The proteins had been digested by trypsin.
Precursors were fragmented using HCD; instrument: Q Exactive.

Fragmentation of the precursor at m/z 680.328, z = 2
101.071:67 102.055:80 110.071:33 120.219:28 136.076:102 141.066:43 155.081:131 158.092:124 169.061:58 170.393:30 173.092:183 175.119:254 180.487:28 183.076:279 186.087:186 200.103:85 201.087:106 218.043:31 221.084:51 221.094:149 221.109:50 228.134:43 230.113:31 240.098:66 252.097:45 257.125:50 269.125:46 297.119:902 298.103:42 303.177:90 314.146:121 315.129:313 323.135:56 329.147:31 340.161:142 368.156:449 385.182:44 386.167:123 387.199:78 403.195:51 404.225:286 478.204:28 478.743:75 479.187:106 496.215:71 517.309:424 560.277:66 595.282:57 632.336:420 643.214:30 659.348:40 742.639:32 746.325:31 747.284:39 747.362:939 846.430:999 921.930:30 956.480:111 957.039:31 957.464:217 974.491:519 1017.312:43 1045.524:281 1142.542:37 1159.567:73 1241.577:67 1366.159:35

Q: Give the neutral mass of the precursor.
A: Neutral mass: 1358.641 Da; formula: (m/z − 1.00728) × 2.

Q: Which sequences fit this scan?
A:
1. EANAQVDDITQR (secure)

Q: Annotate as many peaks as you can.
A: 101.071 -> Q immonium; 102.055 -> a_1; 158.092 -> y_1-NH3; 173.092 -> a_2; 175.119 -> y_1; 183.076 -> b_2-H2O; 186.087 -> internal AN; 200.103 -> internal AQ; 201.087 -> b_2; 228.134 -> internal QV; 230.113 -> internal TQ; 257.125 -> internal ANA; 297.119 -> b_3-H2O; 298.103 -> b_3-NH3; 303.177 -> y_2; 314.146 -> internal NAQ; 315.129 -> b_3; 368.156 -> b_4-H2O; 385.182 -> internal ANAQ; 386.167 -> b_4; 387.199 -> y_3-NH3; 404.225 -> y_3; 478.743 -> y_8-H2O²⁺; 496.215 -> b_5-H2O; 517.309 -> y_4; 595.282 -> b_6-H2O; 632.336 -> y_5; 747.362 -> y_6; 846.430 -> y_7; 956.480 -> y_8-H2O; 957.464 -> y_8-NH3; 974.491 -> y_8; 1045.524 -> y_9; 1142.542 -> y_10-NH3; 1159.567 -> y_10

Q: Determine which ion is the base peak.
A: m/z 846.430, ion y_7, the last 7 residues (VDDITQR), charge 1+.

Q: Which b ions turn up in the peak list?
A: b2, b3 and b4.